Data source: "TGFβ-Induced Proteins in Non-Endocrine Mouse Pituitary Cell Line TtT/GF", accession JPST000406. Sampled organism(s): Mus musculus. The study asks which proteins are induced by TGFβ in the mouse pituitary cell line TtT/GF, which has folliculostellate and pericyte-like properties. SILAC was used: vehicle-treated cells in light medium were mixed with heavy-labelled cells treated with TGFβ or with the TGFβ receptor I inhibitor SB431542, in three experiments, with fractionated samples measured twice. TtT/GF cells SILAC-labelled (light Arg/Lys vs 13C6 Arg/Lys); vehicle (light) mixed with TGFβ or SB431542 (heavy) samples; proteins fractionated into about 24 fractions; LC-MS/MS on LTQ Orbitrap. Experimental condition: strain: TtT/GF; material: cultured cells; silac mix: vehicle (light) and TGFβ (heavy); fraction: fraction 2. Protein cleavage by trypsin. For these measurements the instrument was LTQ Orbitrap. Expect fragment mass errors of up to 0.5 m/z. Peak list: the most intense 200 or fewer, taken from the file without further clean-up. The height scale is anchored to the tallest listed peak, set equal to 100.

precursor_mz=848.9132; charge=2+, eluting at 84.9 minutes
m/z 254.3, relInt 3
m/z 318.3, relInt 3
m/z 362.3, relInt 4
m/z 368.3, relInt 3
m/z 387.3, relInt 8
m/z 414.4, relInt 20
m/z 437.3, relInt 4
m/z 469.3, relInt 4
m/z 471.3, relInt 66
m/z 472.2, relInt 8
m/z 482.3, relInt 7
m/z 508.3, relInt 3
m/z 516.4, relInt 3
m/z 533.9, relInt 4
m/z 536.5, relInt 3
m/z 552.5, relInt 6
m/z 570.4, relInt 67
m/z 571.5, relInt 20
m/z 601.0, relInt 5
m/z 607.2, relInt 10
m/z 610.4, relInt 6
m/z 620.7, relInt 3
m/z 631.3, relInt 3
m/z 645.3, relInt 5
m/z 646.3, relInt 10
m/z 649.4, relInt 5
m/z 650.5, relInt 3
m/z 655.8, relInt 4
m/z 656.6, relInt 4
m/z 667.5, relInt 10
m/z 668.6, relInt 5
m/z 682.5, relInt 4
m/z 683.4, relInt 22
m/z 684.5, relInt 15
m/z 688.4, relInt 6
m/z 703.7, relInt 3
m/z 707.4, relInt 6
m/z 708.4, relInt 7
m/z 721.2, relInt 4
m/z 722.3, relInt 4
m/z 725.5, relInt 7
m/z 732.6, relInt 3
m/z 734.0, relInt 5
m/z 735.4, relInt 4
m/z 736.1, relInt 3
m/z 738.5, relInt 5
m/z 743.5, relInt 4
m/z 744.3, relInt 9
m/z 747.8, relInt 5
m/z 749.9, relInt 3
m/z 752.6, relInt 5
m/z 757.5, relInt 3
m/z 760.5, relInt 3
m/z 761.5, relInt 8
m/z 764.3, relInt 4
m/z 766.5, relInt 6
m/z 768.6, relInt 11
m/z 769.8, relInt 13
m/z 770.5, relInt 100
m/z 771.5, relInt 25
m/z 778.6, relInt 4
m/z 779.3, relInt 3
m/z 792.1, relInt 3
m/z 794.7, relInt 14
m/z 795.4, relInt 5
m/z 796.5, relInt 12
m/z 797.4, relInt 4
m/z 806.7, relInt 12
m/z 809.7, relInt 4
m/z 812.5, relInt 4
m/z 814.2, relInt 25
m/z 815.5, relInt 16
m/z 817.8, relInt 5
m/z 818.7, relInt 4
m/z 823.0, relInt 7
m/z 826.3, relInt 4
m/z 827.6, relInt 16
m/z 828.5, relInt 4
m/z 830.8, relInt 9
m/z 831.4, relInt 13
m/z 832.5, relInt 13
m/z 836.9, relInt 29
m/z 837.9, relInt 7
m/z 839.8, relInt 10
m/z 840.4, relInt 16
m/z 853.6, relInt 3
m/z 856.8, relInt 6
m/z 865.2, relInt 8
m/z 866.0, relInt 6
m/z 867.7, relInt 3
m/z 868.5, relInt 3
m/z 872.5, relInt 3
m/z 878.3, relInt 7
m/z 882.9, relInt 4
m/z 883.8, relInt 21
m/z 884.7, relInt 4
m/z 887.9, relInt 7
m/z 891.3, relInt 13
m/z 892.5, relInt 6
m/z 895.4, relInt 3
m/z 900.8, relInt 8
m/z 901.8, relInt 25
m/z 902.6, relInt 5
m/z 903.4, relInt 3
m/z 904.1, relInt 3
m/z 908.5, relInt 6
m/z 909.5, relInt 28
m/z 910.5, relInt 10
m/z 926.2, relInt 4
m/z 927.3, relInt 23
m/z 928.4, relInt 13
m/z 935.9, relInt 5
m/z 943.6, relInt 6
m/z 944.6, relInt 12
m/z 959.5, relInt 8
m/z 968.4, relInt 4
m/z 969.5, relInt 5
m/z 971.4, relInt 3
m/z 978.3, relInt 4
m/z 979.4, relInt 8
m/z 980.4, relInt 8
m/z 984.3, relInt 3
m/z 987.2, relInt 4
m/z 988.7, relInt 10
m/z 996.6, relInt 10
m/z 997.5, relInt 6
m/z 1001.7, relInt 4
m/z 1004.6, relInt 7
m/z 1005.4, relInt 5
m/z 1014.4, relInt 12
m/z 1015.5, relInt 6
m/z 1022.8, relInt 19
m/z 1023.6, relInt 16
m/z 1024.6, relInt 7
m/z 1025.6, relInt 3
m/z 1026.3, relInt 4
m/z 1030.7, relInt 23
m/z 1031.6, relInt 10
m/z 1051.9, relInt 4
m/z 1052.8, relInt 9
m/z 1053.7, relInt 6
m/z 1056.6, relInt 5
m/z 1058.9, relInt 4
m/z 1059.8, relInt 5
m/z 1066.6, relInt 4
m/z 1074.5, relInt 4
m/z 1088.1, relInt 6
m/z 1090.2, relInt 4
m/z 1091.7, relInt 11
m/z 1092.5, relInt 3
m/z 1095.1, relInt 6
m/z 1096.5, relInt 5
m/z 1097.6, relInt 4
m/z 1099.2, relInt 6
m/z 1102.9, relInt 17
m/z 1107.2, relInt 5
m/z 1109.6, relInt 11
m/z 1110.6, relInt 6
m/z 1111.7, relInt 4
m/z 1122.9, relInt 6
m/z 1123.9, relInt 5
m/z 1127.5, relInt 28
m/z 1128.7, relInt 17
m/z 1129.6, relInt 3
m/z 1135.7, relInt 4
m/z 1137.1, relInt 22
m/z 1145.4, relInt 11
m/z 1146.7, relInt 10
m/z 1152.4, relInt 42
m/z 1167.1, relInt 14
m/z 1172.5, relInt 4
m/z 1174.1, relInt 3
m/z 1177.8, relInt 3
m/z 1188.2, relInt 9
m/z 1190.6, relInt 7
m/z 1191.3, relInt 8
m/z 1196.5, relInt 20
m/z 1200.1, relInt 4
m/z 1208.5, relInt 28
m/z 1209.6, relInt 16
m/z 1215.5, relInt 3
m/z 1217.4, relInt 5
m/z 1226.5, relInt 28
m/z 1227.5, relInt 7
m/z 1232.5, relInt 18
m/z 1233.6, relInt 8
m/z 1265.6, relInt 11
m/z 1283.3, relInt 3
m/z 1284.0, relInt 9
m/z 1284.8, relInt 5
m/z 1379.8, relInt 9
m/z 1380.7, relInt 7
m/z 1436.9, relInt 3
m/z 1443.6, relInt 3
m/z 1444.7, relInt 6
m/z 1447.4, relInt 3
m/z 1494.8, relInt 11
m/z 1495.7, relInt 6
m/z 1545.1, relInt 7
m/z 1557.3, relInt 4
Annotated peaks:
- 770.5: y7
- 570.4: y5
- 471.3: y4
- 909.5: b8-H2O
- 1127.5: b10
- 1226.5: b11
- 771.5: y7 M+1
- 927.3: b8
- 1030.7: y9
- 683.4: y6
- 883.8: y8
- 571.5: y5 M+1
- 414.4: y3
- 1232.5: y11
- 1128.7: b10 M+1
- 928.4: b8 M+1
- 796.5: b7-H2O
- 1014.4: b9
- 1265.6: b12-H2O
- 1494.8: y13
- 1109.6: b10-H2O
- 910.5: b8-H2O M+1
- 996.6: b9-H2O
- 839.8: precursor-H2O^2
- 667.5: b6
- 1031.6: y9 M+1
- 1379.8: y12
- 472.2: y4 M+1
- 1233.6: y11 M+1
- 1380.7: y12 M+1
- 1227.5: b11 M+1
- 1495.7: y13 M+1
- 1110.6: b10-H2O M+1
- 997.5: b9-H2O M+1
- 1015.5: b9 M+1
- 668.6: b6 M+1
- 797.4: b7-H2O M+1
- 437.3: a4
- 884.7: y8 M+1
- 254.3: y2
- 318.3: b3
- 1443.6: b13
Assignment: TTDFSDFLSIVGC[Carbamidomethyl]TK[Label:13C(6)] (almost certain, 99%)
Elemental formula: C68[13C]6H115N17O26S | Calculated monoisotopic mass: 1695.8121 Da | Precursor error: -0.2 ppm | Protein match: Cysteine and histidine-rich domain-containing protein 1 (Chordc1, Q9D1P4) | Protein's organism: Mus musculus | Observed mass: 1695.812 Da